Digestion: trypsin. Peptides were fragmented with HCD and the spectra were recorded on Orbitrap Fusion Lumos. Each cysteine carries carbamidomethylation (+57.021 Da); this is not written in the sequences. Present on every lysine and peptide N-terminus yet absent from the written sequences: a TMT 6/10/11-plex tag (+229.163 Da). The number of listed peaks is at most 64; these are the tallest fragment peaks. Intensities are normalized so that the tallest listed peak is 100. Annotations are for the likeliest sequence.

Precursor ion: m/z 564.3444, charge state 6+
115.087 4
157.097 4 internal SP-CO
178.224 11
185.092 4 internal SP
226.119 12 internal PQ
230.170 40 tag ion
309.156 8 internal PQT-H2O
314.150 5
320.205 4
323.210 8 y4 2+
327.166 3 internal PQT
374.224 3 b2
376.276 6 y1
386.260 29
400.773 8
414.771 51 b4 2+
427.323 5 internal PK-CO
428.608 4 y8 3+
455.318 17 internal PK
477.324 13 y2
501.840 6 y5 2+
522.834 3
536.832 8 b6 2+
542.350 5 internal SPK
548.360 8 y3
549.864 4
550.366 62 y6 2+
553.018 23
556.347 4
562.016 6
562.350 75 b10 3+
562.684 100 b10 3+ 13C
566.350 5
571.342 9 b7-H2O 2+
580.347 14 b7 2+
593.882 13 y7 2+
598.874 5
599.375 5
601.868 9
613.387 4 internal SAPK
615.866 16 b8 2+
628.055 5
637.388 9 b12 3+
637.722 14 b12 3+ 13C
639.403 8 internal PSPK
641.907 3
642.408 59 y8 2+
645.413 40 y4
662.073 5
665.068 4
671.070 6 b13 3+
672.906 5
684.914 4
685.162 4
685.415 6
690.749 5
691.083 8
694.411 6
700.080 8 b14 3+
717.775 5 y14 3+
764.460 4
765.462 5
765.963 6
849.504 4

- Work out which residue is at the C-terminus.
  Residue: lysine (K).

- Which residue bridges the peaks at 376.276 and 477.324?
  Gap 101.048: threonine (T), residue mass 101.048.

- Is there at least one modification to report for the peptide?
  No modification to report.

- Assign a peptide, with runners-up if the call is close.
  SGPKPFSAPKPQTSPSPKPATK
Confidence in the match: 0.99

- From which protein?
  Adenylyl cyclase-associated protein 1 (Cap1, P40124), residues 294 to 315.

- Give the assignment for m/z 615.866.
  The ion observed at m/z 615.866 is b8 2+. It represents the first 8 residues (SGPKPFSA), charge 2+.

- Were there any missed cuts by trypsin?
  None present.